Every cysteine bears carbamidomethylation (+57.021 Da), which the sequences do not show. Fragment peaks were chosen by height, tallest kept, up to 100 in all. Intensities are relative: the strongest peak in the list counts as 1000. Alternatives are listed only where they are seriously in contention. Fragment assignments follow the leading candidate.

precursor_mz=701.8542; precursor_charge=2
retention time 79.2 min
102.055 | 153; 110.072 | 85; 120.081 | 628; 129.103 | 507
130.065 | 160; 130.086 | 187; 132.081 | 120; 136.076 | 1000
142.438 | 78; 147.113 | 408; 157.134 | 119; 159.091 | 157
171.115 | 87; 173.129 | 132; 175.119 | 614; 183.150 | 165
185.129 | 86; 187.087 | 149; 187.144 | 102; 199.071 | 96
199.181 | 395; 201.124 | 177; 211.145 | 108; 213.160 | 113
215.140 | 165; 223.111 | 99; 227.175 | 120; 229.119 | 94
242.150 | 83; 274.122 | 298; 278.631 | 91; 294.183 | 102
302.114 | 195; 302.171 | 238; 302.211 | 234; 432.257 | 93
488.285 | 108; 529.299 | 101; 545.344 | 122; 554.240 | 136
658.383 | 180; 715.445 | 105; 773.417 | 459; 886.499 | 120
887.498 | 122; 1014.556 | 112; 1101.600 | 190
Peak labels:
- 175.12: y1+
- 773.42: y7+
- 274.12: a2+
- 302.11: b2+
- 1101.60: y10+
- 658.38: y6+
- 159.09: immonium W
- 102.06: immonium E
- 887.50: y8+ iso1
- 886.50: y8+
- 1014.56: y9+
- 488.29: y4+
- 242.15: int. AVA
Assignment: DWSQLDAVALER 99%
Mods: none; Formula: C61H95N17O21; Calculated mass: 1401.6888 Da; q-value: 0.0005; Source protein: Uncharacterized protein (PHATRDRAFT_48652, B7G803); Taxon: Phaeodactylum tricornutum; Order not shown by the fragments: D1-W2, A7-V8, A9-E11

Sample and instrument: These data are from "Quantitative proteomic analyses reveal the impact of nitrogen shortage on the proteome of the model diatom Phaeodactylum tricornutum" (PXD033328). Sample: Phaeodactylum tricornutum. Digested with trypsin. The measurements used Q Exactive HF as the mass spectrometer and HCD for fragmentation.